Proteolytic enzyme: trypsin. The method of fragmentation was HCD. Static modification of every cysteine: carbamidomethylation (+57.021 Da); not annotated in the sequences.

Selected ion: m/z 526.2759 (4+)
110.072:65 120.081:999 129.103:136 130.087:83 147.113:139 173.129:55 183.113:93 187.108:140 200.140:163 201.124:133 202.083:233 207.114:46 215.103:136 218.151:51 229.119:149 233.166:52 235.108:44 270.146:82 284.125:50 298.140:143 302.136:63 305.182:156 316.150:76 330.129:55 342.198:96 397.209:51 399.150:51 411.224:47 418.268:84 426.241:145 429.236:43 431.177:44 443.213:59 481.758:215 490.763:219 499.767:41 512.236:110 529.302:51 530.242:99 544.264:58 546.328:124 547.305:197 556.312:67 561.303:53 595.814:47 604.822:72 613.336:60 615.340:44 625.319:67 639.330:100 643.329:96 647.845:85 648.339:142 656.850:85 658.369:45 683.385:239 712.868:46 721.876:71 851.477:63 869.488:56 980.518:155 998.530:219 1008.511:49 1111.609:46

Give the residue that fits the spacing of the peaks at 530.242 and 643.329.
The gap is 113.087, which matches leucine or isoleucine (L/I), residue mass 113.084.

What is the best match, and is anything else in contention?
LDVDSLFSNIESVHQISAK
Conf.: 0.99

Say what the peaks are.
110.072 (immonium H); 120.081 (immonium F); 129.103 (y1-H2O); 130.087 (y1-NH3); 147.113 (y1); 187.108 (int(SV)); 200.140 (y2-H2O); 201.124 (a2); 202.083 (int(SN)); 207.114 (int(FS-CO)); 215.103 (int(DV)); 218.151 (y2); 229.119 (b2); 235.108 (int(FS)); 284.125 (int(VDS-H2O)); 298.140 (int(DSL-H2O)); 302.136 (int(VDS)); 305.182 (y3); 316.150 (int(DSL)); 330.129 (int(DVD)); 342.198 (y6(2+)); 418.268 (y4); 426.241 (y8-H2O(2+)); 429.236 (int(IESV)); 443.213 (b4); 490.763 (y9-H2O(2+)); 499.767 (y9(2+)); 512.236 (b5-H2O); 529.302 (y5-NH3); 530.242 (b5); 546.328 (y5); 547.305 (y10-H2O(2+)); 556.312 (y10(2+)); 604.822 (y11-NH3(2+)); 613.336 (y11(2+)); 615.340 (a6); 643.329 (b6); 647.845 (y12-H2O(2+)); 648.339 (y12-NH3(2+)); 656.850 (y12(2+)); 683.385 (y6); 721.876 (y13-NH3(2+)); 851.477 (y8-H2O); 869.488 (y8); 980.518 (y9-H2O); 998.530 (y9); 1111.609 (y10)

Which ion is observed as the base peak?
m/z 120.081 is due to immonium F, that is, the immonium ion of phenylalanine.

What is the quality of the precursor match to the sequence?
The m/z calculates to 526.2746, so the error is +2.5 ppm.